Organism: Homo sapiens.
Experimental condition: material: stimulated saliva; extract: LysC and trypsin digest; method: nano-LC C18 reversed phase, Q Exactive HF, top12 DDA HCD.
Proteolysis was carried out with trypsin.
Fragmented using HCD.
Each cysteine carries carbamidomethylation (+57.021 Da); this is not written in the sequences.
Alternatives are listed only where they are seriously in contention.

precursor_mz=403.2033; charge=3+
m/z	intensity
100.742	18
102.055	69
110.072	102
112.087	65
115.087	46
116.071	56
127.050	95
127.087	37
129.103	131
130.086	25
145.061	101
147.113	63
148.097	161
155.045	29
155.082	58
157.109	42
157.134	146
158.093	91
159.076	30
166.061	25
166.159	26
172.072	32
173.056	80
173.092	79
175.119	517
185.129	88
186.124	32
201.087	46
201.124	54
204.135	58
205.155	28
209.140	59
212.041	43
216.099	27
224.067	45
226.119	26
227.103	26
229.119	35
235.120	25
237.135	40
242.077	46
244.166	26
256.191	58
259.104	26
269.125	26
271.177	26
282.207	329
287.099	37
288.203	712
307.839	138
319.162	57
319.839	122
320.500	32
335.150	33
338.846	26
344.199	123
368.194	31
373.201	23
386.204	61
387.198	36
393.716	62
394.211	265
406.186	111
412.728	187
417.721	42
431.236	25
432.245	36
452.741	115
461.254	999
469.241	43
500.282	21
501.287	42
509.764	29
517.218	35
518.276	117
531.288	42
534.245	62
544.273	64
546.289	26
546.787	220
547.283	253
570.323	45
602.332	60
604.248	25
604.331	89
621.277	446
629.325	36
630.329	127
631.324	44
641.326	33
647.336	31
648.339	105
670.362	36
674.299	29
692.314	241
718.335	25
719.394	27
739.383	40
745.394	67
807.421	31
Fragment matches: 175.119: y(1) +R | 288.203: y(2) +L | 531.288: y(4) +EN | 344.199: y(5) 2+ +R | 412.728: y(6) 2+ +H | 461.254: y(7) 2+ +P | 307.839: y(7) 3+ | 518.276: y(8) 2+ +N | 546.787: y(9) 2+ +G | 173.056: b(2) +N[Deamidated]G | 287.099: b(3) +N | 157.109: y(1)-H2O | 158.093: y(1)-NH3 | 271.177: y(2)-NH3 | 670.362: y(5)-NH3 | 807.421: y(6)-NH3 | 452.741: y(7)-NH3 2+ | 509.764: y(8)-NH3 2+ | 155.045: b(2)-H2O | 145.061: a(2) | 259.104: a(3) | 269.125: GNP internal | 406.186: GNPH internal | 102.055: Imm-E | 110.072: Imm-H | 112.087: Imm-R-NH3 | 547.283: y(9) 2+ isotope
ID: N[Deamidated]GNPHRENLR [99%]
Mods: deamidation on N1 | Molecular formula: C48H78N20O17 | Monoisotopic mass: 1206.5854 Da | Mass error: +2.2 ppm | Taxon: Homo sapiens | Residues the ladder does not order: E7-N8